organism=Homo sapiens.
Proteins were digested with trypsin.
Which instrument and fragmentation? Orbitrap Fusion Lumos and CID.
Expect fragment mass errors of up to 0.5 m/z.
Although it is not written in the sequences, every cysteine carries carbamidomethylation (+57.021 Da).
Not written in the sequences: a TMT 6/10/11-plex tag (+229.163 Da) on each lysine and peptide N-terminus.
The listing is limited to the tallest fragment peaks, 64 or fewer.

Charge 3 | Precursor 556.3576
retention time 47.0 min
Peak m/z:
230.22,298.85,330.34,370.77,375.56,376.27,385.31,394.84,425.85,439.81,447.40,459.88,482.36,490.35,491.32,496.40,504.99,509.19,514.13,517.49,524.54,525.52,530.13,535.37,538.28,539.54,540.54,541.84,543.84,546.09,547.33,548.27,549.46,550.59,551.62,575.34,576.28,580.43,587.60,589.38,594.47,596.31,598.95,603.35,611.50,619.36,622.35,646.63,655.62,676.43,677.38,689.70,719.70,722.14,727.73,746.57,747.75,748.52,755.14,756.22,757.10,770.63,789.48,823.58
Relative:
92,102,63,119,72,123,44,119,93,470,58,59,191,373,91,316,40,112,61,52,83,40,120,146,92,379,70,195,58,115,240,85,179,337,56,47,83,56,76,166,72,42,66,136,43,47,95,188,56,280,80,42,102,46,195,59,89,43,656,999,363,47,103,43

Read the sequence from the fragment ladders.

Precursor m/z = 556.3576, charge = 3+, neutral mass = 1666.051 Da.

From a start of water plus a proton (19.018), the y ions read from the C-terminal end:
y1 376.27: +357.25 = K(+229.16)
y2 490.35: +114.08 = N
y3 589.38: +99.03 = V
y4 676.43: +87.05 = S
y5 789.48: +113.05 = L/I
Between the last y ion and the whole peptide (MH+): 877.58 = a stretch of undetermined residues

These singly charged ions give only part of the sequence: [877.58]LSVNK. Read L as L or I.

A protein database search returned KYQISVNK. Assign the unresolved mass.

Gap 877.58 -> [TMT6plex]-K[TMT6plex]YQ (877.543)
The peptide's calculated mass is 1666.039 Da.

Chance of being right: 0.99
Assignments: y1 (376.27); b3^2 (439.81); y2 (490.35); y2+i (491.32); b4^2 (496.40); b5^2 (539.54); prec-18^3 (550.59); y3 (589.38); b7^2 (646.63); y4 (676.43); y4+i (677.38); y5 (789.48)